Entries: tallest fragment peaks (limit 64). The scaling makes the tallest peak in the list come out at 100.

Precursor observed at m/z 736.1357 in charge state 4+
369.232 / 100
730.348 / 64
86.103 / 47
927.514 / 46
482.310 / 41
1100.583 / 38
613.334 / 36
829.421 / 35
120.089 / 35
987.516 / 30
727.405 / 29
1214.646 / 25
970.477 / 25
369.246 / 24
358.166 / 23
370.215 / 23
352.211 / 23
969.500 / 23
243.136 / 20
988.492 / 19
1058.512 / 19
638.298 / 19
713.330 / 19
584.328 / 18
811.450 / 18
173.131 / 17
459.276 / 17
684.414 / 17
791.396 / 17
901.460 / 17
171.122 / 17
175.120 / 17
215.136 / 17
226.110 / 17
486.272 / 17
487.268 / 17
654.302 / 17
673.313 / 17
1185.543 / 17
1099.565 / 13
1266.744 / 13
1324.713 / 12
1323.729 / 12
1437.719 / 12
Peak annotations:
ion	m/z
y_1	175.120
y_3	369.232
y_4	482.310
y_6	727.405
y_8	927.514
y_12	1323.729
b_4	487.268
b_6	730.348
b_7	829.421
b_10	1100.583
y_14-H2O^2	791.396
y_17-NH3^2	969.500
b_6-NH3	713.330
b_9-NH3	970.477
b_12-H2O	1324.713
b_20-NH3^2	1099.565
Best hit: RTTQQDVASLLEEFGPIESINMIPPR (probable, 90%)
Modifications: none
Elemental formula: C128H209N35O42S
Calculated mass: 2940.5015 Da
Precursor error: +4.1 ppm
Share of listed intensity explained: 46%
Bonds covered: 10 of 25
Protein: SR-related and CTD-associated factor 4 (SCAF4, O95104)
Position in protein: 518-543

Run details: Sample species: Homo sapiens. Deep single-shot proteome profiling of a human induced pluripotent stem cell line using a two-meter monolithic silica C18 capillary column without prefractionation. There are no experimental groups; runs appear to be repeated analyses of three samples. Sample conditions: strain: 585A1 induced pluripotent stem cell line; material: cells. Protein digestion was performed with trypsin. The instrument used was TripleTOF 5600.